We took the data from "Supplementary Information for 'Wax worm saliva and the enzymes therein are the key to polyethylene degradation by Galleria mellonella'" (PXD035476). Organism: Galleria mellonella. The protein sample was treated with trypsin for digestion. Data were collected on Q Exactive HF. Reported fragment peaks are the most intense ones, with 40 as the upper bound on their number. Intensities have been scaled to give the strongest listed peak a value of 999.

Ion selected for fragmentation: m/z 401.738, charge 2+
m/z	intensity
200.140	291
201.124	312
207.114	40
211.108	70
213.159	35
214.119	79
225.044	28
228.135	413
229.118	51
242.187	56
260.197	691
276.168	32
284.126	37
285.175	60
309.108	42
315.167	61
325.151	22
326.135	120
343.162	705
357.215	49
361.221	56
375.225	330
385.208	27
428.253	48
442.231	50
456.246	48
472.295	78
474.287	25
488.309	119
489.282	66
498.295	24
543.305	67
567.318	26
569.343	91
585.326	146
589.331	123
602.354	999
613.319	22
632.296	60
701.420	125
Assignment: TVNIDIK (prob. 99%)
Intensity explained: 80% | Bonds covered: 5 of 6 | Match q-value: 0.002 | Termini: one end was not made by the enzyme
Explained peaks: 200.140 = int(NI-CO); 201.124 = b2; 214.119 = int(VN); 228.135 = int(NI); 229.118 = int(ID); 242.187 = y2-H2O; 260.197 = y2; 315.167 = b3; 343.162 = int(NID); 357.215 = y3-H2O; 375.225 = y3; 428.253 = b4; 442.231 = int(VNID); 456.246 = int(NIDI); 488.309 = y4; 585.326 = y5-NH3; 602.354 = y5; 701.420 = y6